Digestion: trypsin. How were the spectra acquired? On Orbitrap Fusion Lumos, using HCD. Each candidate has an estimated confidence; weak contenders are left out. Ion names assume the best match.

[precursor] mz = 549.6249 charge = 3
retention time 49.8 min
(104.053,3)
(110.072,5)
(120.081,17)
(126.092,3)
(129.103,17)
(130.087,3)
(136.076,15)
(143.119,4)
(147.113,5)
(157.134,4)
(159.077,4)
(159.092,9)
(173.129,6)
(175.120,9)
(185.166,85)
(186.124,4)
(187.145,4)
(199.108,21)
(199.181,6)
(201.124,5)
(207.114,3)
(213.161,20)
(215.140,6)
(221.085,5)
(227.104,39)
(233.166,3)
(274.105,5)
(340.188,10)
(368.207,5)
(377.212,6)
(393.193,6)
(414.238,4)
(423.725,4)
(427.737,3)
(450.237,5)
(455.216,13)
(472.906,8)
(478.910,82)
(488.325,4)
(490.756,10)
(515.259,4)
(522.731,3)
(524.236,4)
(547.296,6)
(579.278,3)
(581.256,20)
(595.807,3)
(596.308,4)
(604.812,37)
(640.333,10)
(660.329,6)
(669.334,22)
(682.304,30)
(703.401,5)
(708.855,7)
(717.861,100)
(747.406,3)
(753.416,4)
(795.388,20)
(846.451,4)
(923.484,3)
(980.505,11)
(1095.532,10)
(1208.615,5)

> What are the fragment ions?
104.053 imm. M, 159.077 int(TG), 175.120 y1, 185.166 a2, 186.124 int(GK), 187.145 int(LT-CO), 199.108 int(PE-CO), 213.161 b2, 215.140 int(LT), 227.104 int(PE), 340.188 int(IPE), 393.193 y3, 414.238 int(LN[+0.9840]GK), 455.216 int(PELN[+0.9840]), 478.910 y13^3, 490.756 y9^2, 524.236 y4, 581.256 y5, 595.807 y11-H2O^2, 596.308 y11-H2O^2 iso1, 604.812 y11^2, 640.333 int(PELN[+0.9840]GK), 660.329 y12-H2O^2, 669.334 y12^2, 682.304 y6, 708.855 y13-H2O^2, 717.861 y13^2, 795.388 y7, 923.484 y8, 980.505 y9, 1095.532 y10, 1208.615 y11

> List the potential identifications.
VIPELN[+0.9840]GKLTGMSMR
Probability correct: 99%
Runners-up: nothing close